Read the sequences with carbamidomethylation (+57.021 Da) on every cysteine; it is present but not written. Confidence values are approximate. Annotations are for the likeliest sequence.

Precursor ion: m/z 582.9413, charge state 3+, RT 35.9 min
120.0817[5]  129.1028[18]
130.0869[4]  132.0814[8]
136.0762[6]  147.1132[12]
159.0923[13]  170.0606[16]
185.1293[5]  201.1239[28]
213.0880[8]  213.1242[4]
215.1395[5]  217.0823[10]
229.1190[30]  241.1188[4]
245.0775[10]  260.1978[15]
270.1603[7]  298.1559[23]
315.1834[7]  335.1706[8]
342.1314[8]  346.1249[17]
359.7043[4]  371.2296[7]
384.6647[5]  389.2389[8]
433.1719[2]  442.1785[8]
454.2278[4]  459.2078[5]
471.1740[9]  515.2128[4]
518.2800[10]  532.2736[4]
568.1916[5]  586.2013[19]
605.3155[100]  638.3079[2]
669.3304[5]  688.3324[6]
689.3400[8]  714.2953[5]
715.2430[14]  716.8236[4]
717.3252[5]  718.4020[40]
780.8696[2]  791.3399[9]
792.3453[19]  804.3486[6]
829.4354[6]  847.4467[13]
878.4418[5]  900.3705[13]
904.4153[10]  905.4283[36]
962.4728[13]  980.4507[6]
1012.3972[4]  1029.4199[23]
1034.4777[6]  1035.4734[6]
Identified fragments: 147.11 -> y1; 260.20 -> y2; 389.24 -> y3; 518.28 -> y4; 605.32 -> y5; 718.40 -> y6; 359.70 -> y6++; 847.45 -> y7; 962.47 -> y8; 716.82 -> y12++; 780.87 -> y13++; 315.18 -> b2; 900.37 -> b7; 1029.42 -> b8; 515.21 -> b8++; 129.10 -> y1-H2O; 130.09 -> y1-NH3; 371.23 -> y3-H2O; 829.44 -> y7-H2O; 298.16 -> b2-NH3; 384.66 -> b6-NH3++; 442.18 -> b7-NH3++; 1012.40 -> b8-NH3; 792.35 -> b13-NH3++; 201.12 -> internal IS; 213.09 -> internal PD; 217.08 -> internal SE; 245.08 -> internal DE; 342.13 -> internal PDE; 346.12 -> internal SEE; 459.21 -> internal EISE; 471.17 -> internal PDEE; 586.20 -> internal PDEED; 715.24 -> internal PDEEDE; 159.09 -> immonium W; 717.33 -> y12++ iso1
What it could be:
1) WKPDEEDEISEELK | firm, 99%
Elemental formula: C76H115N17O30
Precursor mass error: +1.4 ppm
Observed mass: 1745.802 Da

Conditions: The sample under study is from Homo sapiens. These are HCD spectra.